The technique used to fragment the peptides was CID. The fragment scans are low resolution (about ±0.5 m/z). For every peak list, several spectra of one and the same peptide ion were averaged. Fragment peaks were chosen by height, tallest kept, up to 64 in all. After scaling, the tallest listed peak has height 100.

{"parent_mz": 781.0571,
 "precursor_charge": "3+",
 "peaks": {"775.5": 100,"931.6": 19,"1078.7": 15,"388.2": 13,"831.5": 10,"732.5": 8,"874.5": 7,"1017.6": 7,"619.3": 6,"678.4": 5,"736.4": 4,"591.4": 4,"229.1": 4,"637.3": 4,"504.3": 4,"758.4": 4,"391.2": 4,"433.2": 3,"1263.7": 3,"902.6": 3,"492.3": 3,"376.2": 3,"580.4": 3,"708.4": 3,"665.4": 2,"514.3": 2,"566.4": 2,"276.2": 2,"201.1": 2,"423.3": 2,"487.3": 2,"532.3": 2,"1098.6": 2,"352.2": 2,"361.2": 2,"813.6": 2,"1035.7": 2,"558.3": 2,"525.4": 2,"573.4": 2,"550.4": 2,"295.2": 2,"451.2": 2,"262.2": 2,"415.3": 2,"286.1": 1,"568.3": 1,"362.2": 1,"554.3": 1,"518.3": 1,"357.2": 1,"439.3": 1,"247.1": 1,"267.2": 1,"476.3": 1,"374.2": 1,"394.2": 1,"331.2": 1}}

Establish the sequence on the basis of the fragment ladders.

A precursor at m/z 781.0571 with charge 3+ means a neutral mass of 2340.149 Da.

Starting from water plus a proton (19.018), the y series reads from the C-terminus:
y? 492.3: +473.3 = residues not identified by this step
y? 591.4: +99.1 = V
y? 678.4: +87.0 = S
y? 775.5: +97.1 = P
y? 874.5: +99.0 = V
y? 931.6: +57.1 = G
y? 1078.7: +147.1 = F
Step from the final y ion to the whole peptide (MH+): 1262.5 = residues not identified by this step

For the b series, read from the N-terminus and start from a proton (1.007):
b2 229.1: +228.1 = a gap consistent with D + L/I, or E + V, or M + P, or N + N
b3 376.2: +147.1 = F
b4 504.3: +128.1 = K/Q
b5 619.3: +115.0 = D
b6 732.5: +113.2 = L/I
b7 831.5: +99.0 = V
b8 902.6: +71.1 = A
b9 1017.6: +115.0 = D
b11 1263.7: +246.1 = a gap consistent with D + M, or F + V, or M(+15.99) + V

Combined: [228.1 Da]F(K/Q)DLVAD[246.1 Da]FGVPSV[473.3 Da]. These steps give only the mass of each gap. L = Leu or Ile.

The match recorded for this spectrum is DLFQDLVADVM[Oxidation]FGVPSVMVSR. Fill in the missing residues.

228.1: DL, 228.111 by calculation
246.1: VM[Oxidation], 246.104 by calculation
473.3: MVSR, 473.242 by calculation
The whole peptide comes to 2340.149 Da, against 2340.149 measured.

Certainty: 99%
Assignments: {"201.1": "a2", "229.1": "b2", "376.2": "b3", "388.2": "y7++", "492.3": "y4", "504.3": "b4", "591.4": "y5", "619.3": "b5", "678.4": "y6", "732.5": "b6", "758.4": "y7-NH3", "775.5": "y7", "831.5": "b7", "874.5": "y8", "902.6": "b8", "931.6": "y9", "1017.6": "b9", "1078.7": "y10", "1263.7": "b11"}